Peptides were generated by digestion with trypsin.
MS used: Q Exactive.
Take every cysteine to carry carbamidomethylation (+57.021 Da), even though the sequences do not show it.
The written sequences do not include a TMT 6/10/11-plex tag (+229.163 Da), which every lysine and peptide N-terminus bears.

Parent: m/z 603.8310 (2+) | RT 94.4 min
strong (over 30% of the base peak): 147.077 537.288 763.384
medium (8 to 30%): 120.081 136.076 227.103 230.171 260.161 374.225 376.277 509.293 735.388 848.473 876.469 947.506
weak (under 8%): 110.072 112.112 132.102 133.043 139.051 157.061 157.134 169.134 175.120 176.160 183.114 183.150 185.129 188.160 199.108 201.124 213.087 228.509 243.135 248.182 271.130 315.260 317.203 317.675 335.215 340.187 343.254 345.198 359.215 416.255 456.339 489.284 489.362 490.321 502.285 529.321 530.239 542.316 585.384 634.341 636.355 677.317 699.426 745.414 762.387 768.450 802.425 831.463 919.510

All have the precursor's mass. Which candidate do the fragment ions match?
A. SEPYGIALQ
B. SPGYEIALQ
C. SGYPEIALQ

C

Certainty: 0.99
What each peak is:
136.076: Y immonium
147.077: y1
157.134: internal IA-CO
185.129: internal IA
199.108: internal PE-CO
227.103: internal PE
230.171: tag ion
243.135: y2-NH3
260.161: y2
317.203: b1
340.187: internal PEI
374.225: b2
509.293: a3
537.288: b3
634.341: b4
735.388: a5
763.384: b5
848.473: a6
876.469: b6
919.510: a7
947.506: b7